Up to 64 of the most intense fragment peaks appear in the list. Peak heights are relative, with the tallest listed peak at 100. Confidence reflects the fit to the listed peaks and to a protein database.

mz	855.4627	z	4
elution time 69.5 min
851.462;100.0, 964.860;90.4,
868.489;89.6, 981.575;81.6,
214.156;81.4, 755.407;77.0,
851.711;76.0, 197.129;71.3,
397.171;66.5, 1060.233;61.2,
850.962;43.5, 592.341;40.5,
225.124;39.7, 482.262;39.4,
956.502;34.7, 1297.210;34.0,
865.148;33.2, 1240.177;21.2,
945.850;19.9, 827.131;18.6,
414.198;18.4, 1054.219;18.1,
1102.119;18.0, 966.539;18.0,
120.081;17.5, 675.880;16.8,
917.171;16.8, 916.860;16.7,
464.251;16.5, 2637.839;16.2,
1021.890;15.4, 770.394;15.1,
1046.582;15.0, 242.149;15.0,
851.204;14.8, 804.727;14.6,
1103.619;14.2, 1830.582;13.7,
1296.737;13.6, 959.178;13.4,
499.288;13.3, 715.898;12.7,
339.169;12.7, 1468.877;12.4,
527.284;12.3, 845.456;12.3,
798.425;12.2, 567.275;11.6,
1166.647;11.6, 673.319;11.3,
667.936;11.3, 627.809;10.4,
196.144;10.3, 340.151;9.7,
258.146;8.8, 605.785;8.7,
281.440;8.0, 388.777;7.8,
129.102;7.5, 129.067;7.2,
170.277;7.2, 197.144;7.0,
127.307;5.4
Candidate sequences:
#1 QIDGIGSGVNFQLNNQHKFNILILYSTTRK: 90%
Mass error: +1.7 ppm; Intensity explained: 54%; Cleavages seen: 10 of 29; Protein's organism: Homo sapiens; Order taken from the database: Q1-I2, D3-G4, S7-Q12, L13-K18, F19-L22, S26-K30
Identified fragments:
851.462;100.0 (y7-NH3+), 964.860;90.4 (y25+++),
868.489;89.6 (y7+), 981.575;81.6 (y8+),
214.156;81.4 (a2+), 755.407;77.0 (y6+),
851.711;76.0 (?), 197.129;71.3 (?),
397.171;66.5 (b4-NH3+), 1060.233;61.2 (?),
850.962;43.5 (parent-H2O++++), 592.341;40.5 (y5+),
225.124;39.7 (b2-NH3+), 482.262;39.4 (?),
956.502;34.7 (?), 1297.210;34.0 (?),
865.148;33.2 (?), 1240.177;21.2 (?),
945.850;19.9 (y24+++), 827.131;18.6 (?),
414.198;18.4 (b4+), 1054.219;18.1 (?),
1102.119;18.0 (y18++), 966.539;18.0 (?),
120.081;17.5 (Imm-F), 675.880;16.8 (?),
917.171;16.8 (?), 916.860;16.7 (?),
464.251;16.5 (?), 2637.839;16.2 (?),
1021.890;15.4 (?), 770.394;15.1 (?),
1046.582;15.0 (?), 242.149;15.0 (b2+),
851.204;14.8 (parent-NH3++++), 804.727;14.6 (?),
1103.619;14.2 (?), 1830.582;13.7 (?),
1296.737;13.6 (?), 959.178;13.4 (?),
499.288;13.3 (a5+), 715.898;12.7 (?),
339.169;12.7 (b3-H2O+), 1468.877;12.4 (y12+),
527.284;12.3 (b5+), 845.456;12.3 (?),
798.425;12.2 (?), 567.275;11.6 (b6-NH3+),
1166.647;11.6 (?), 673.319;11.3 (?),
667.936;11.3 (?), 627.809;10.4 (?),
196.144;10.3 (?), 340.151;9.7 (b3-NH3+),
258.146;8.8 (int. IGS), 605.785;8.7 (?),
281.440;8.0 (?), 388.777;7.8 (?),
129.102;7.5 (y1-H2O+), 129.067;7.2 (?),
170.277;7.2 (?), 197.144;7.0 (?),
127.307;5.4 (?)

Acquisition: Sample: Homo sapiens. Peptides were produced with trypsin as the protease. Ion dissociation was performed by HCD.